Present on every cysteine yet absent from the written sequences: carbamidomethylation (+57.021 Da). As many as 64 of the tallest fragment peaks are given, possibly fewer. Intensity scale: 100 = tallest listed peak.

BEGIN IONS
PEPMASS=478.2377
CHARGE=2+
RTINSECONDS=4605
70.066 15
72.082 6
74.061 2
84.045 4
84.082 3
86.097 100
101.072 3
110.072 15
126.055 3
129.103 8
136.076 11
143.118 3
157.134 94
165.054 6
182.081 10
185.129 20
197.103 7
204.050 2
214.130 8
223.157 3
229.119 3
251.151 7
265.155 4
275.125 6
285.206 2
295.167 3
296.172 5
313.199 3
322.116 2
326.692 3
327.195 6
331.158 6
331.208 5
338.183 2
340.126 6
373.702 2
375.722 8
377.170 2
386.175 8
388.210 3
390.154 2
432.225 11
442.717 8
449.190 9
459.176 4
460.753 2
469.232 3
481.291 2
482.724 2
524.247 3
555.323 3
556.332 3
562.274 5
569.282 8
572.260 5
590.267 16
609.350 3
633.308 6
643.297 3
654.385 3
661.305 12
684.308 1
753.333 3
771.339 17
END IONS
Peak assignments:
182.08  y(1)
295.17  y(2)
432.23  y(3)
569.28  y(4)
684.31  y(5)
771.34  y(6)
386.18  y(6)^2
442.72  y(7)^2
185.13  b(2)
524.25  b(5)
661.31  b(6)
331.16  b(6)^2
753.33  y(6)-H2O
377.17  y(6)-H2O^2
643.30  b(6)-H2O
157.13  a(2)
633.31  a(6)
469.23  prec-H2O^2
223.16  HI-CO internal
251.15  HI internal
275.13  HH internal
322.12  SDH-H2O internal
340.13  SDH internal
388.21  HHI internal
390.15  DHH internal
86.10  L/I immonium
110.07  H immonium
136.08  Y immonium
ID: ALSDHHIY (confidence 0.99)
Modifications: none | Formula: C43H62N12O13 | Mass error: +5.1 ppm | Share of listed intensity explained: 69% | Taxon: Homo sapiens | Neutral mass: 954.461 Da | Residues the ladder does not order: none

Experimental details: Organism: Homo sapiens. HLA peptides isolated from glioblastoma cell lines with or without decitabine treatment; LC-MS/MS on Q Exactive instruments. Sample conditions: material: glioblastoma cell line cells. Ion dissociation was performed by HCD.